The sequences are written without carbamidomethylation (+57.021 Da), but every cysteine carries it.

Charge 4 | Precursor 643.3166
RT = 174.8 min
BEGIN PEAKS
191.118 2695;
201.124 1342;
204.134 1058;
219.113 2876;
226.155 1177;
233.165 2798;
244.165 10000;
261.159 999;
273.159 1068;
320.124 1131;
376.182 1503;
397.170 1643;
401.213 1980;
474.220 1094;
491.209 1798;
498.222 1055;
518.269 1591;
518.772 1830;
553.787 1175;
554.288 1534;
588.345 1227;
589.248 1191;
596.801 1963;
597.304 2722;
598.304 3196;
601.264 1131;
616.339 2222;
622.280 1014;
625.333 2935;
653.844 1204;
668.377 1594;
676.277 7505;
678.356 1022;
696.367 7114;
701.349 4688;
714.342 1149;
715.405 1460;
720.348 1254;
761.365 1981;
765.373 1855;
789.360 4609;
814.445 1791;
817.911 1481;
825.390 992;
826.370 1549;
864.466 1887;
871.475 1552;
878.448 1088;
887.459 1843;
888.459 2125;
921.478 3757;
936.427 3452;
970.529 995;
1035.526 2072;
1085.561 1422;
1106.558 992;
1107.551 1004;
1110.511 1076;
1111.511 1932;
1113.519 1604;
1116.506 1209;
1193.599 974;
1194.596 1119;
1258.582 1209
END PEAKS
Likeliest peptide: ERIPEAPAGPPSDFGLFLSDDDPK
Estimated probability: 99%
Mods: none | Formula: C115H172N28O39 | Calculated mass: 2569.2336 Da | Bond coverage: 11 of 23 | Precursor neutral mass: 2569.237 Da | Order taken from the database: E1-E5, P7-A8, P10-G15, P23-K24
What each peak is:
BEGIN PEAKS
191.118 2695 [b3-H2O 2+];
201.124 1342 [int LS];
204.134 1058 [unknown];
219.113 2876 [unknown];
226.155 1177 [y2-H2O];
233.165 2798 [int LF-CO];
244.165 10000 [y2];
261.159 999 [int LF];
273.159 1068 [unknown];
320.124 1131 [int DFG];
376.182 1503 [unknown];
397.170 1643 [int PPSD];
401.213 1980 [unknown];
474.220 1094 [y4];
491.209 1798 [unknown];
498.222 1055 [unknown];
518.269 1591 [unknown];
518.772 1830 [unknown];
553.787 1175 [unknown];
554.288 1534 [unknown];
588.345 1227 [unknown];
589.248 1191 [y5];
596.801 1963 [unknown];
597.304 2722 [unknown];
598.304 3196 [unknown];
601.264 1131 [int PPSDFG];
616.339 2222 [unknown];
622.280 1014 [unknown];
625.333 2935 [b5];
653.844 1204 [unknown];
668.377 1594 [a6];
676.277 7505 [y6];
678.356 1022 [b6-H2O];
696.367 7114 [b6];
701.349 4688 [unknown];
714.342 1149 [unknown];
715.405 1460 [unknown];
720.348 1254 [unknown];
761.365 1981 [b15 2+];
765.373 1855 [unknown];
789.360 4609 [y7];
814.445 1791 [unknown];
817.911 1481 [b16 2+];
825.390 992 [y15 2+];
826.370 1549 [unknown];
864.466 1887 [b8];
871.475 1552 [unknown];
878.448 1088 [unknown];
887.459 1843 [unknown];
888.459 2125 [unknown];
921.478 3757 [b9];
936.427 3452 [y8];
970.529 995 [unknown];
1035.526 2072 [unknown];
1085.561 1422 [unknown];
1106.558 992 [unknown];
1107.551 1004 [unknown];
1110.511 1076 [unknown];
1111.511 1932 [unknown];
1113.519 1604 [unknown];
1116.506 1209 [unknown];
1193.599 974 [unknown];
1194.596 1119 [unknown];
1258.582 1209 [unknown]
END PEAKS

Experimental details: The sample comes from Homo sapiens. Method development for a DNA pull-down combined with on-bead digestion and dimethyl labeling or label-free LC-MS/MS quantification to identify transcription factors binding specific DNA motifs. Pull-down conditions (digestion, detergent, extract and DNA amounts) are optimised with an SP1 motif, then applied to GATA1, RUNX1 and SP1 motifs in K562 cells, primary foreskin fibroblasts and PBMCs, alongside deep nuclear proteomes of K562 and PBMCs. The sample: material: peripheral blood mononuclear cell nuclear extract; treatment: none (nuclear proteome); extract: nuclear extract, FASP digest; method: label-free, SAX fractionation; fraction: SAX pH 3. Protease used: trypsin. Fragment ions were generated by HCD.